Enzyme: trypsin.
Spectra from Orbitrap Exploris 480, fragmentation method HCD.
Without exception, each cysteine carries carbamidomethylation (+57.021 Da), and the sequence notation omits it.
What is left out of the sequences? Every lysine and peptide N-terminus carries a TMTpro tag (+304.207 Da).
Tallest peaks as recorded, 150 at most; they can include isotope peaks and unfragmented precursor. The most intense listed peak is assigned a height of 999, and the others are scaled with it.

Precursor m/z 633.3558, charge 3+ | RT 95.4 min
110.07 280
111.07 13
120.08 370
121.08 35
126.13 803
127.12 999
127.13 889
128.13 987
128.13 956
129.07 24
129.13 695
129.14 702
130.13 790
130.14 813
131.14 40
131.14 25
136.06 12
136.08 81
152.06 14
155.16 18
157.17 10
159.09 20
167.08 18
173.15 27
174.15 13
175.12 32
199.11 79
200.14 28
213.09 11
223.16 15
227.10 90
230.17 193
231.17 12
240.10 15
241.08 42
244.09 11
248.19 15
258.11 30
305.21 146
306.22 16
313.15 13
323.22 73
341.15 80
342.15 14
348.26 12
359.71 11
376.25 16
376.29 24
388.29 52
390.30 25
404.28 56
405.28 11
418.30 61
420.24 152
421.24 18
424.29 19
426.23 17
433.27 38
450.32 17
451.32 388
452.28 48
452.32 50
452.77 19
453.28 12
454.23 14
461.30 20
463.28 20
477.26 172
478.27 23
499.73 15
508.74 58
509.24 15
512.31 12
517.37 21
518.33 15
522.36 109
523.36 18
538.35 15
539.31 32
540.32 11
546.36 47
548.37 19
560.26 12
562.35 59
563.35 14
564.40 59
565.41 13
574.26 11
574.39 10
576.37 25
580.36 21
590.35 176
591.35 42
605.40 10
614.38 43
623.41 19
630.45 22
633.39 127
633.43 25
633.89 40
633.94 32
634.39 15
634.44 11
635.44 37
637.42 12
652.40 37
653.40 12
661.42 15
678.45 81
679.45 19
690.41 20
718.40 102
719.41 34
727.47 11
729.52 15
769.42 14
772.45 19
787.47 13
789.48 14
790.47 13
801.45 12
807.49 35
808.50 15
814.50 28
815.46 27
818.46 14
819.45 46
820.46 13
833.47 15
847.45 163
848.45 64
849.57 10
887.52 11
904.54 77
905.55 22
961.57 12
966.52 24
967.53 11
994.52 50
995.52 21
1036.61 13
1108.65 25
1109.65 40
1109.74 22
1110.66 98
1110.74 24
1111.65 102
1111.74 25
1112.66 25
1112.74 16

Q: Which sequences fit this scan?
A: VDAQEENFLPK
Confidence: probable

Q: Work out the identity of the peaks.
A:
127.12 reporter ion
128.13 reporter ion
128.13 reporter ion
127.13 reporter ion
130.14 reporter ion
126.13 reporter ion
130.13 reporter ion
129.14 reporter ion
129.13 reporter ion
451.32 y1
120.08 imm. F
590.35 b3
847.45 b5
305.21 cleaved tag
718.40 b4
848.45 b5 13C
562.35 a3
404.28 b1
452.32 y1 13C
819.45 a5
591.35 b3 13C
131.14 reporter ion
121.08 imm. F 13C
719.41 b4 13C
131.14 reporter ion
376.29 a1
690.41 a4
548.37 y2
306.22 cleaved tag 13C
563.35 a3 13C
820.46 a5 13C
405.28 b1 13C

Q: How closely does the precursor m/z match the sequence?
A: Calculation gives m/z 633.3554, hence an error of +0.7 ppm.

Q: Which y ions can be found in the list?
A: y1 and y2.

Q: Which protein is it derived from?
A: Extracellular sulfatase Sulf-2 (SULF2, Q8IWU5), residues 428 to 438.

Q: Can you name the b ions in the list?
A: b1, b3, b4 and b5.